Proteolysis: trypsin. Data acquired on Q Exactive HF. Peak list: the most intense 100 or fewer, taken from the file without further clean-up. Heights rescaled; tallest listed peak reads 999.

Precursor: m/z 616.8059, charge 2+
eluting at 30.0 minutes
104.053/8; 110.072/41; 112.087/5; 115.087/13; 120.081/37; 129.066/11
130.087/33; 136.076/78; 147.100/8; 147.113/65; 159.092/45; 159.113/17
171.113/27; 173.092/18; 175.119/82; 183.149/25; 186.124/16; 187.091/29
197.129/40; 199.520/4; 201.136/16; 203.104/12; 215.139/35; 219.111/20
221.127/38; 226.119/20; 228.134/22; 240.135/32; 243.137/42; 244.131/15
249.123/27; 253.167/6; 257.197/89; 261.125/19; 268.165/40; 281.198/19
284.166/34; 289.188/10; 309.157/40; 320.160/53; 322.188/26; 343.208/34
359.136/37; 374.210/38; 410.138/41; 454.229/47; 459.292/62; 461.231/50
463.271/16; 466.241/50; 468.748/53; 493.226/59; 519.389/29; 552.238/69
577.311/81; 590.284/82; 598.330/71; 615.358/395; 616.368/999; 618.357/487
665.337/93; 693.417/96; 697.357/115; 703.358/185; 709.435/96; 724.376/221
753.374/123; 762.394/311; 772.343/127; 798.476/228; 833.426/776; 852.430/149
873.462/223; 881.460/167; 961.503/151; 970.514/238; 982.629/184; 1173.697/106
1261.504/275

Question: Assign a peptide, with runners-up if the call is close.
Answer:
- MMPGLLEGQEK: firm

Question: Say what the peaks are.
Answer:
147.113	y1
461.231	y4
703.358	y6
873.462	y8
970.514	y9
130.087	y1-NH3
104.053	immonium M

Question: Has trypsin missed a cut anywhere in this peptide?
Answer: There are none.

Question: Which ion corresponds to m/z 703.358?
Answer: The ion y6 accounts for m/z 703.358: the last 6 residues (LEGQEK), charge 1+.

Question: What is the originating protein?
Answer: tyrosine--tRNA ligase (CHLRE_03g145727v5, A0A2K3DVA7), residues 252 to 262.